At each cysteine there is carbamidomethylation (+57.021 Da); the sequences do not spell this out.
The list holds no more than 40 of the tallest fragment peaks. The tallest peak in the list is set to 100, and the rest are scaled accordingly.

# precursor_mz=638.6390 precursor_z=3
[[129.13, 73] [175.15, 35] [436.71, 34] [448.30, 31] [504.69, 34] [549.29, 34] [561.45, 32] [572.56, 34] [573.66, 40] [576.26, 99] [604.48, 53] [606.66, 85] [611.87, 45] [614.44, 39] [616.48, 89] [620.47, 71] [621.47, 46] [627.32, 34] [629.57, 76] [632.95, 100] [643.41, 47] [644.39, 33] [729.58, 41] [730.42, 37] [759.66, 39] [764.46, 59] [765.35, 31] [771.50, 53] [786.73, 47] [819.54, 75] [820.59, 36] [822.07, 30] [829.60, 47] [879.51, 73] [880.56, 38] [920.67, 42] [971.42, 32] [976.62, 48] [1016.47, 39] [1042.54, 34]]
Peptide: REELDKTYDCSGIATR
Confidence in the match: 99%
Modified residues: only the fixed ones; Formula: C78H128N24O30S; Bonds covered: 6 of 15; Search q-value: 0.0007; From protein: Uncharacterized protein (TGME49_276890, A0A125YIQ5); Position in protein: 449-464; Measured neutral mass: 1912.895 Da; Stretches of unproven order: R1-D5, Y8-D9, S11-T15
Ions assigned: [(175.15, "y1"), (604.48, "y6"), (764.46, "y7"), (1042.54, "y9"), (572.56, "y10^2"), (643.41, "b5"), (771.50, "b6"), (576.26, "b9^2"), (129.13, "a1"), (879.51, "y8 or y15^2"), (632.95, "precursor-18^3"), (765.35, "y7 iso1")]

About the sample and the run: Sample: Toxoplasma gondii. The protease used was trypsin. The data come from Orbitrap Eclipse. MS2 resolution: low (0.5 m/z tolerance).